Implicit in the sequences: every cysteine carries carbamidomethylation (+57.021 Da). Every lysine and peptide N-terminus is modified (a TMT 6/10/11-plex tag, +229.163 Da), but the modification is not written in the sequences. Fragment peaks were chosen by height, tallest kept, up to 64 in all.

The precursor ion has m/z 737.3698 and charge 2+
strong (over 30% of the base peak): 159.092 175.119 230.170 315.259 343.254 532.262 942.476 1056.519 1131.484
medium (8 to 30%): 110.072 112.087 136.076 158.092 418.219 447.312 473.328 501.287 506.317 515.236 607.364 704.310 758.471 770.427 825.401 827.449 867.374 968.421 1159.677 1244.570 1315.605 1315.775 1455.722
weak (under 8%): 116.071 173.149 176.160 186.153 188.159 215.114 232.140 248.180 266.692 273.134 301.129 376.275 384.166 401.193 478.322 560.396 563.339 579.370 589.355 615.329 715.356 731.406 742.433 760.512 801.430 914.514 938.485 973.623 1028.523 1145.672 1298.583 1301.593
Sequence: LYTYGDNWGR
Assignment confidence: firm, 99%
PTMs: only the fixed ones; Precursor error: -0.0 ppm; Bonds covered: 9 of 9; Residues the ladder does not order: none
Fragment ions:
| m/z | ion |
|---|---|
| 230.170 | cleaved tag |
| 532.262 | y4+ |
| 942.476 | b6+ |
| 1131.484 | y9+ |
| 343.254 | b1+ |
| 159.092 | imm(W) |
| 175.119 | y1+ |
| 315.259 | a1+ |
| 1056.519 | b7+ |
| 506.317 | b2+ |
| 607.364 | b3+ |
| 968.421 | y8+ |
| 867.374 | y7+ |
| 515.236 | y4-NH3+ |
| 136.076 | imm(Y) |
| 770.427 | b4+ |
| 158.092 | y1-NH3+ |
| 704.310 | y6+ |
| 112.087 | imm(R-NH3) |
| 418.219 | y3+ |
| 827.449 | b5+ |
| 478.322 | a2+ |
| 401.193 | y3-NH3+ |
| 232.140 | y2+ |
| 273.134 | int NW-CO |
| 215.114 | y2-NH3+ |
| 1028.523 | a7+ |
| 742.433 | a4+ |
| 301.129 | int NW |
| 589.355 | b3-H2O+ |
| 579.370 | a3+ |

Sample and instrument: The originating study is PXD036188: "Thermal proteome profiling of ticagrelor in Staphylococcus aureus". Taxon: Staphylococcus aureus. Experimental condition: tmt mix: ticagrelor doses and temperatures (2D thermal proteome profiling). Enzyme: trypsin. Acquisition instrument: Q Exactive.